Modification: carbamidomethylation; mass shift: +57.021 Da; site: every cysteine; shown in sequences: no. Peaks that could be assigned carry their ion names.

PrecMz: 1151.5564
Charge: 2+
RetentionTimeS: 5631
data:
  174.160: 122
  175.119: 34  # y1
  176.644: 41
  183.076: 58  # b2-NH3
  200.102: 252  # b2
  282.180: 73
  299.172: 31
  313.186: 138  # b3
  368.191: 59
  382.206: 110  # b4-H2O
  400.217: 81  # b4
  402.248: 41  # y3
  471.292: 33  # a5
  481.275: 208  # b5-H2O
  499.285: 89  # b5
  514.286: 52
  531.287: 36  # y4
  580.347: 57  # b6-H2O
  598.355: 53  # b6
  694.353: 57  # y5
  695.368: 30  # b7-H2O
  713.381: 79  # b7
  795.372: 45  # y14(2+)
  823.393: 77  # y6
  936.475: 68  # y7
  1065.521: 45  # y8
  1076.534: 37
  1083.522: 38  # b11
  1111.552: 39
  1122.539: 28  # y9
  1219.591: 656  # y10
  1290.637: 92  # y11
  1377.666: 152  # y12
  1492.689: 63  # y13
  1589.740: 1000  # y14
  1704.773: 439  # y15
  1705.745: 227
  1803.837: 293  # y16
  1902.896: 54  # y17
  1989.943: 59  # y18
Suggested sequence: AQLSVVDPDSAPGEIEYEVQR
Conf.: firm
Formula: C99H156N26O37; Theoretical neutral mass: 2301.1125 Da; Error: -6.2 ppm; Matched intensity: 87%; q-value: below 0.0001; Precursor neutral mass: 2301.098 Da

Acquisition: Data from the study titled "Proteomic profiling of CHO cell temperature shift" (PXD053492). Sample species: Cricetulus griseus. Conditions of this sample: strain: CHO-K1 (monoclonal antibody producing); material: cells; medium: SFM-II; treatment: temperature shift to 31 °C. Digestion enzyme: trypsin. The spectra come from Orbitrap Eclipse, and fragmentation was by HCD.